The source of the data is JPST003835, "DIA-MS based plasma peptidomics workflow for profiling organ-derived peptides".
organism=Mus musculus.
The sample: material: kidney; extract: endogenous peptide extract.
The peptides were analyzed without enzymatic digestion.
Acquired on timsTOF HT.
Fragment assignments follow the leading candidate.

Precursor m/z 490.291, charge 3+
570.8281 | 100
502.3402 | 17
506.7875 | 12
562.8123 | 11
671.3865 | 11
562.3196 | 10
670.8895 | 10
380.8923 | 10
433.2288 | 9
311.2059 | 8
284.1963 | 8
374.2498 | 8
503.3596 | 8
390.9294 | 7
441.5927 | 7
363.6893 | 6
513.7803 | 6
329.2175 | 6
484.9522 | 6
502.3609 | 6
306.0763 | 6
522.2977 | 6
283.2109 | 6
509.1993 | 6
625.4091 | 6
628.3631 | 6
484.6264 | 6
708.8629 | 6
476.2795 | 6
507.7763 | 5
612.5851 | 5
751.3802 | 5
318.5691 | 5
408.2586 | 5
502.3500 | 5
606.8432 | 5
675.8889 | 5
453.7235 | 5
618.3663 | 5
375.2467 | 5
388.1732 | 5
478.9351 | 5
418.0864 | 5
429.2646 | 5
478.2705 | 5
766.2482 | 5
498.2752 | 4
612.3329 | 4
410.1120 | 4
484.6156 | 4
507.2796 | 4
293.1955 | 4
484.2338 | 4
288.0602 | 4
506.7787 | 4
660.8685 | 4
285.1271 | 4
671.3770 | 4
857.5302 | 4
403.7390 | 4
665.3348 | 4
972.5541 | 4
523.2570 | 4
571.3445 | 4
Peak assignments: y3 +ARK = 374.25, y4 +K = 502.35, y7 +NQI = 857.53, y7++ = 429.26, y8 +D = 972.55, y9++ +A = 522.30, y10++ +P = 570.83, y12++ +SI = 670.89, b3 +KSI = 329.22, b6 +PAD = 612.33, b7++ +N = 363.69, y8-NH3++ = 478.27, y9-NH3++ = 513.78, y10-NH3++ = 562.32, y11-H2O++ = 618.37, b3-H2O = 311.21, b4-H2O = 408.26, precursor-NH3+++ = 484.62, precursor-NH3+++ isotope = 484.95, y12++ isotope = 671.39
Assignment: KSIPADNQIKARK
Confidence: 0.99
PTMs: none | Bond coverage: 8 of 12 | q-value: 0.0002 | Measured neutral mass: 1467.851 Da | Residues the ladder does not order: S2-I3, Q8-I9, A11-K13